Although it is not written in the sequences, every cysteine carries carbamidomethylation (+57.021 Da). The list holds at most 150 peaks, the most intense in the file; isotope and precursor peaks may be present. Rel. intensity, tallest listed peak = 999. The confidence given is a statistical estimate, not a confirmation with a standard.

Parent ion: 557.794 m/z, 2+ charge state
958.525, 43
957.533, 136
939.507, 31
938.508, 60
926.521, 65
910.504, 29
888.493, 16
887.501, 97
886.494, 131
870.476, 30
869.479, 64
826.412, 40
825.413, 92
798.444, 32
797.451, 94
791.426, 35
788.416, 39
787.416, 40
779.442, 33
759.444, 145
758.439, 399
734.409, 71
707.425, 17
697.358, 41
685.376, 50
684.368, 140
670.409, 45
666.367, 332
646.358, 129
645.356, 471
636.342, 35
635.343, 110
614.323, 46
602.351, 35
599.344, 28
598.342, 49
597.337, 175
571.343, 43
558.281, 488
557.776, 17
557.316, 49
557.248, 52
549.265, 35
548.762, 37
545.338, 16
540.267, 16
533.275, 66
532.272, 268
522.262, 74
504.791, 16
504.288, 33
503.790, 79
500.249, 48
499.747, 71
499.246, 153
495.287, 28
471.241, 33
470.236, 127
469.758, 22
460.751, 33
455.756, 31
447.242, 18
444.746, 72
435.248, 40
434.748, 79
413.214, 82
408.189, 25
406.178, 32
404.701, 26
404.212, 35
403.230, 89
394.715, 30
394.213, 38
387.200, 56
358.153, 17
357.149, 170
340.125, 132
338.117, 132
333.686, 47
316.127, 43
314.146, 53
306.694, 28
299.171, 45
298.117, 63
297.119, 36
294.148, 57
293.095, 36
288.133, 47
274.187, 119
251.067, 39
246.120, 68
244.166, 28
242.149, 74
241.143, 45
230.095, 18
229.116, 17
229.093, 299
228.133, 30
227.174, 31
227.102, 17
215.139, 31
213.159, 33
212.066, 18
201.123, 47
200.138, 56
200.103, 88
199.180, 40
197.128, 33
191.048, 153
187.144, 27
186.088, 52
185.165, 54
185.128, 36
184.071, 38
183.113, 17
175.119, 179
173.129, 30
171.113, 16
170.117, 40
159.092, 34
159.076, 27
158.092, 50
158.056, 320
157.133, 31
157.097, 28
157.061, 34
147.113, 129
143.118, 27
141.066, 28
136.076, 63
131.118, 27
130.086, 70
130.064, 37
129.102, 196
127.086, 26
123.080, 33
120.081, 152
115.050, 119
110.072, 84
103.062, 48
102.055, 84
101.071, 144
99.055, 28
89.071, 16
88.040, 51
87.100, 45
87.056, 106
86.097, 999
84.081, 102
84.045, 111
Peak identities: 84.05 is E-H2O immonium, 86.10 is L/I immonium, 87.06 is N immonium, 87.10 is L/I immonium M+1, 101.07 is Q immonium, 102.06 is E immonium, 158.06 is b1, 158.09 is y1-NH3, 175.12 is y1, 199.18 is internal-LL-CO, 200.10 is internal-AQ, 201.12 is internal-EV-CO, 212.07 is b2-NH3, 227.17 is internal-LL, 229.09 is b2, 229.12 is internal-EV, 230.10 is b2 M+1, 242.15 is internal-QL, 274.19 is y2, 340.13 is b3-NH3, 357.15 is b3, 358.15 is b3 M+1, 403.23 is y3, 434.75 is y7-H2O^2, 435.25 is y7-H2O^2 M+1, 470.24 is b4, 471.24 is b4 M+1, 532.27 is y4, 533.28 is y4 M+1, 645.36 is y5, 646.36 is y5 M+1, 758.44 is y6, 759.44 is y6 M+1, 869.48 is y7-NH3, 870.48 is y7-NH3 M+1, 886.49 is y7, 887.50 is y7 M+1, 957.53 is y8
Top hit: [Carbamyl]-NAQLLEEVR
Probability: 99%
Modified residues: carbamylation on the N-terminus | Intensity explained: 46% | Bonds covered: 8 of 8 | Source protein: ERC protein 2 (ERC2, O15083) | Precursor neutral mass: 1113.573 Da

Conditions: Organism of origin: Homo sapiens. The digesting enzyme was trypsin. Dissociation method: HCD.